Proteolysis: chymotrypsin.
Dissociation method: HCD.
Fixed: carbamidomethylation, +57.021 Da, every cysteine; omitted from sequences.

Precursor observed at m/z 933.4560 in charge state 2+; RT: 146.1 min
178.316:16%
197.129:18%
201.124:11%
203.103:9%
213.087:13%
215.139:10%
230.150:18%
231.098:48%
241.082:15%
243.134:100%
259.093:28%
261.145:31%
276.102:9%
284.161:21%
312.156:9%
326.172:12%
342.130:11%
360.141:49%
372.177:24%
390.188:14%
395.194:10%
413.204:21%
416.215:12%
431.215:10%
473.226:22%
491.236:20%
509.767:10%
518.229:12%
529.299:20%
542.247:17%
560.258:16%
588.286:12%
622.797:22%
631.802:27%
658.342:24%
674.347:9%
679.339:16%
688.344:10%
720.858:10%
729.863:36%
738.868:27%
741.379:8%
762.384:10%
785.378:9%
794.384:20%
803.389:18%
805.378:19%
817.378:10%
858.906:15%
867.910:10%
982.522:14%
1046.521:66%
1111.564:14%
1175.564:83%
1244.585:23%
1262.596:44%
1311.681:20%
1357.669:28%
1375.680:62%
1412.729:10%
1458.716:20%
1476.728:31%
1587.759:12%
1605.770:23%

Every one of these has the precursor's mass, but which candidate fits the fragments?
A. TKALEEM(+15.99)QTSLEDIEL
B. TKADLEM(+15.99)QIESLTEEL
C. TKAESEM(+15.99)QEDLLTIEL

Option B. b and y ions with a match: 5 for A, 20 for B and 5 for C.

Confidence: 0.99
Peak assignments:
- internal LT-H2O, 197.13
- internal SL, 201.12
- internal TE-CO, 203.10
- internal TE-H2O, 213.09
- internal LT, 215.14
- b2, 230.15
- internal TE, 231.10
- internal EE-H2O, 241.08
- y2-H2O, 243.13
- internal EE, 259.09
- y2, 261.15
- internal M(+15.99)Q, 276.10
- b3-NH3, 284.16
- internal TEE-H2O, 342.13
- internal TEE, 360.14
- y3-H2O, 372.18
- y3, 390.19
- b4, 416.22
- internal ESLT, 431.22
- y4-H2O, 473.23
- y4, 491.24
- internal LEM(+15.99)Q, 518.23
- b5, 529.30
- b10++, 588.29
- b11-H2O++, 622.80
- b11++, 631.80
- b6, 658.34
- b12-H2O++, 679.34
- b12++, 688.34
- b13-H2O++, 729.86
- b13++, 738.87
- b7-CH4SO, 741.38
- b14-H2O++, 794.38
- b14++, 803.39
- b7, 805.38
- b15-H2O++, 858.91
- b15++, 867.91
- b9-CH4SO, 982.52
- b9, 1046.52
- b10-CH4SO, 1111.56
- b10, 1175.56
- b11-H2O, 1244.59
- b11, 1262.60
- b12-CH4SO, 1311.68
- b12-H2O, 1357.67
- b12, 1375.68
- b13-CH4SO, 1412.73
- b13-H2O, 1458.72
- b13, 1476.73
- b14-H2O, 1587.76
- b14, 1605.77